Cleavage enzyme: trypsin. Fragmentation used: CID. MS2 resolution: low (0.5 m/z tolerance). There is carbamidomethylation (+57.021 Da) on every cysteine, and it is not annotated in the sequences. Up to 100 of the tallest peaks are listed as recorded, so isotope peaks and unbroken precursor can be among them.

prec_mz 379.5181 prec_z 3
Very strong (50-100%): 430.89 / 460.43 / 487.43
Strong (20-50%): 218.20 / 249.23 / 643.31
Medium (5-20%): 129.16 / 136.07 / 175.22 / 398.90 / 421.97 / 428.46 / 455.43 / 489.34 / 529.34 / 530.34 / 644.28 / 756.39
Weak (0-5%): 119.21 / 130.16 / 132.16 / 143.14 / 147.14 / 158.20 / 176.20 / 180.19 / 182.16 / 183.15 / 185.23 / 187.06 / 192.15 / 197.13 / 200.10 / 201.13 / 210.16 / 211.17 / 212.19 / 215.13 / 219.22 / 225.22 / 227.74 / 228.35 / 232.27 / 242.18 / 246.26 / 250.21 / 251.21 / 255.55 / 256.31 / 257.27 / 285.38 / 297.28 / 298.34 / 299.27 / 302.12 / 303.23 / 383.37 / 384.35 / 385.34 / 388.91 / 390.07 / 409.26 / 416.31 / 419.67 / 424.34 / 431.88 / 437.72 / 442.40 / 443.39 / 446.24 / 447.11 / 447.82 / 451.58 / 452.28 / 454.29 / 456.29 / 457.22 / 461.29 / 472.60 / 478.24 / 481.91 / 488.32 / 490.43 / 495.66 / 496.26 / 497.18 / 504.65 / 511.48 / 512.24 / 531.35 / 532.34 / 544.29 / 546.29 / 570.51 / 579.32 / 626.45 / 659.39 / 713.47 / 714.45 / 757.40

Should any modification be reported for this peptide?
Yes, namely oxidation on M3.

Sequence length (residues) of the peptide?
Residues: 10.

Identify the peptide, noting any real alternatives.
YLM(+15.99)SHGVDAK [high]

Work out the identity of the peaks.
147.14 (y1 +K), 218.20 (y2 +A), 489.34 (y5 +GVD), 430.89 (y8^2 +M(+15.99)SH), 487.43 (y9^2 +L), 424.34 (b3 +YLM(+15.99)), 460.43 (b8^2), 200.10 (y2-H2O), 249.23 (a2), 136.07 (imm(Y)), 490.43 (y5 isotope)

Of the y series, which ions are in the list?
y1, y2, y5, y8 and y9.

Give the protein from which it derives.
Aconitate hydratase (acnA, Q6MIH9, Bdellovibrio bacteriovorus), residues 695 to 704.

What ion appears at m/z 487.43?
The signal at m/z 487.43 corresponds to y9^2, namely the last 9 residues (LMSHGVDAK), charge 2+.

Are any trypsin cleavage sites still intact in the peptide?
No, none.